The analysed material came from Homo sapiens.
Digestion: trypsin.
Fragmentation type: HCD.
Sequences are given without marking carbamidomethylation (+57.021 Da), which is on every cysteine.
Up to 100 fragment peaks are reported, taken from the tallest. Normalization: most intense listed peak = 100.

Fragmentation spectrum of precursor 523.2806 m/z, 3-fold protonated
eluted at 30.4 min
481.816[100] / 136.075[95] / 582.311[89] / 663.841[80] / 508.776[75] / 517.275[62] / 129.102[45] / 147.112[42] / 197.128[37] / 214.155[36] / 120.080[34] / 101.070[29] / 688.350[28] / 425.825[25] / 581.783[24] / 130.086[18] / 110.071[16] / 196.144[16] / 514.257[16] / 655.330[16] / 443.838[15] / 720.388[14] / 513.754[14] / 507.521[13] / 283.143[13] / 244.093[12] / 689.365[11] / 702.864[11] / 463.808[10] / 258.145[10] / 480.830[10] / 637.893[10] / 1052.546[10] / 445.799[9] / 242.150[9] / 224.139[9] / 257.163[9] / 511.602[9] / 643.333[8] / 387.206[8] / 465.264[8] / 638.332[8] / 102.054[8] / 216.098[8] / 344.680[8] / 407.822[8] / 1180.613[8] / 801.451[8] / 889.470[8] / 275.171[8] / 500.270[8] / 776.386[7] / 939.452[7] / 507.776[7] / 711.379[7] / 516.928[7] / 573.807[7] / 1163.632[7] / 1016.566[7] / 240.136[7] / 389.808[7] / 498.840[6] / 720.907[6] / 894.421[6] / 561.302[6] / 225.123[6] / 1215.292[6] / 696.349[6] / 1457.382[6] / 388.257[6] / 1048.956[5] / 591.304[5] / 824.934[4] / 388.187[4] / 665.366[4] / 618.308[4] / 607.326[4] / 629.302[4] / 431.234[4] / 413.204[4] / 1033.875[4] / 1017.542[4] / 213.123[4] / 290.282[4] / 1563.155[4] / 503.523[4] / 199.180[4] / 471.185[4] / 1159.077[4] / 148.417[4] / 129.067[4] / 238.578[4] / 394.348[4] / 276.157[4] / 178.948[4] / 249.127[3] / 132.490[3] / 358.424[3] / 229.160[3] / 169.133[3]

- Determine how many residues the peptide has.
  Length: 13 residues.

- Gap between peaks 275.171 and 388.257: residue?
  Gap of 113.086 observed, consistent with residue mass 113.084 for leucine or isoleucine (L/I).

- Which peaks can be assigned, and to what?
  101.070 is a1; 102.054 is imm. E; 120.080 is imm. F; 129.102 is y1-H2O; 130.086 is y1-NH3; 136.075 is imm. Y; 147.112 is y1; 214.155 is a2; 224.139 is b2-H2O; 225.123 is b2-NH3; 242.150 is b2; 257.163 is y2-H2O; 258.145 is y2-NH3; 275.171 is y2; 387.206 is b3-H2O; 388.187 is b3-NH3; 388.257 is y3; 465.264 is y8++; 500.270 is y4-NH3; 508.776 is y9++; 517.275 is prec-H2O+++; 573.807 is y10-NH3++; 581.783 is b10-H2O++; 582.311 is y10++; 638.332 is b11-H2O++; 655.330 is y11-NH3++; 663.841 is y11++; 711.379 is y12-H2O++; 720.388 is y12++; 1016.566 is y9; 1163.632 is y10

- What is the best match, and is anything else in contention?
  QLYFSARQGELQK
Est. probability: 99%
Lower-ranked matches: none

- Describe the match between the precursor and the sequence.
  That is an error of +2.9 ppm, since the calculated m/z is 523.2791.

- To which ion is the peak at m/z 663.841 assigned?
  m/z 663.841 = y11++; the last 11 residues (YFSARQGELQK), charge 2+.